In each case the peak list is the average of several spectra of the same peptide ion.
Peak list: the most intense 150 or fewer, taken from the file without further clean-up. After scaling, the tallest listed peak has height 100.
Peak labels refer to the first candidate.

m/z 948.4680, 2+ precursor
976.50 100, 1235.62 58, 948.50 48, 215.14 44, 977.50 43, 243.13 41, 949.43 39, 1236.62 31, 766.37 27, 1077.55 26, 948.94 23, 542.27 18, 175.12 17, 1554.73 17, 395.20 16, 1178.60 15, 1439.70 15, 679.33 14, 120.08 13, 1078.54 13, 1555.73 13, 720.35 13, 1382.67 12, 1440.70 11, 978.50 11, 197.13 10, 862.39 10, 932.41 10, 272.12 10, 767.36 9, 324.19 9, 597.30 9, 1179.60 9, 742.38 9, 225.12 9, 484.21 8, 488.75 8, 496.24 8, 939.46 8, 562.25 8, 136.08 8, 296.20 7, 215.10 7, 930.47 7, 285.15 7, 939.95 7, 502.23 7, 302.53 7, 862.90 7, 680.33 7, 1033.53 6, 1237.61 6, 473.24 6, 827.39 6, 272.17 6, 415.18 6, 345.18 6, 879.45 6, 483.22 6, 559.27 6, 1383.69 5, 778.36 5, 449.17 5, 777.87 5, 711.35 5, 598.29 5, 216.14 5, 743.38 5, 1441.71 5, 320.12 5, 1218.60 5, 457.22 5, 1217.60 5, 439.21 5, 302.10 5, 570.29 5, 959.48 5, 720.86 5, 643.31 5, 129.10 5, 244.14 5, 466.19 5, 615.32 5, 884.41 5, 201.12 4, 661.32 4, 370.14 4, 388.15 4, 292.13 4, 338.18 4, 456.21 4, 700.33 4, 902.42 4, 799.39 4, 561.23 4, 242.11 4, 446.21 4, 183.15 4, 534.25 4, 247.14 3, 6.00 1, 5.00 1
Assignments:
y1: 175.12
y2: 338.18
y3: 395.20
y4: 542.27
y5: 679.33
y6: 766.37
y7: 879.45
y8: 976.50
y8 2+: 488.75
y9: 1077.55
y10: 1178.60
y11: 1235.62
y12: 1382.67
y13: 1439.70
y13 2+: 720.35
y14: 1554.73
y14 2+: 777.87
y15 2+: 827.39
b2: 243.13
b6: 661.32
b12: 1217.60
y8-NH3: 959.48
y11-NH3: 1218.60
y13-H2O 2+: 711.35
b2-H2O: 225.12
b3-H2O: 324.19
b4-H2O: 439.21
b5-H2O: 496.24
b6-H2O: 643.31
b7-H2O: 700.33
b9-H2O: 902.42
a2: 215.14
precursor-H2O 2+: 939.46
internal IS: 201.12
internal VD: 215.10
internal VDG: 272.12
internal DGF: 320.12
imm. F: 120.08
imm. Y: 136.08
a2 isotope: 216.14
b2 isotope: 244.14
y5 isotope: 680.33
y13 2+ isotope: 720.86
y6 isotope: 767.36
y14 2+ isotope: 778.36
precursor-H2O 2+ isotope: 939.95
y8 isotope: 977.50
y8 2nd isotope: 978.50
y9 isotope: 1078.54
y10 isotope: 1179.60
y11 isotope: 1236.62
y11 2nd isotope: 1237.61
y12 isotope: 1383.69
y13 isotope: 1440.70
y13 2nd isotope: 1441.71
y14 isotope: 1555.73
Shortlist: {"ELVDGFGTTPISHFGYR": "99%"}
Modifications: none
Elemental formula: C87H126N22O26
Theoretical neutral mass: 1894.9214 Da
Share of listed intensity explained: 69%

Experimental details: Sample: Escherichia coli. Fragmented using HCD.